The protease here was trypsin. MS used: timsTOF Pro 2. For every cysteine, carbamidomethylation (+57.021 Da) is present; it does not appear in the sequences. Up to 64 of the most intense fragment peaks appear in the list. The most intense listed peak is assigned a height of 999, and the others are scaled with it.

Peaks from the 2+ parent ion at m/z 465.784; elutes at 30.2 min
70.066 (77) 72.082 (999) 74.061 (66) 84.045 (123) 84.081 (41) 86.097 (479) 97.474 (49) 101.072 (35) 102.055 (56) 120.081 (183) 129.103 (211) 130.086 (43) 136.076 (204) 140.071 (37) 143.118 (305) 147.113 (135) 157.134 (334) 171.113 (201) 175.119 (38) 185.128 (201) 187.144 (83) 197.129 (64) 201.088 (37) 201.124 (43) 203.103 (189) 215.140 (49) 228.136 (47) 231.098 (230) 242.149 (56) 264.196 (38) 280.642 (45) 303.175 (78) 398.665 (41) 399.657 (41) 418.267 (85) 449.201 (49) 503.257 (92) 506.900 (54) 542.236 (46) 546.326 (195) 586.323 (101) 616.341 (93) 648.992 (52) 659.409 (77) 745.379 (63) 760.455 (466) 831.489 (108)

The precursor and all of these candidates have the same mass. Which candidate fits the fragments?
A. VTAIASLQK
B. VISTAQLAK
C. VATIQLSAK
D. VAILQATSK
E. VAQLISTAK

Result: C, VATIQLSAK.

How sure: very high
Identified fragments:
ion	m/z
y(1)	147.11
y(4)	418.27
y(5)	546.33
y(6)	659.41
y(7)	760.46
y(8)	831.49
b(2)	171.11
y(1)-H2O	129.10
y(1)-NH3	130.09
y(2)-NH3	201.12
a(2)	143.12
int TI-CO	187.14
int TI-H2O	197.13
int TI	215.14
int IQ	242.15
immonium V	72.08
immonium T	74.06
immonium Q-NH3	84.05
immonium K-NH3	84.08
immonium L/I	86.10
immonium Q	101.07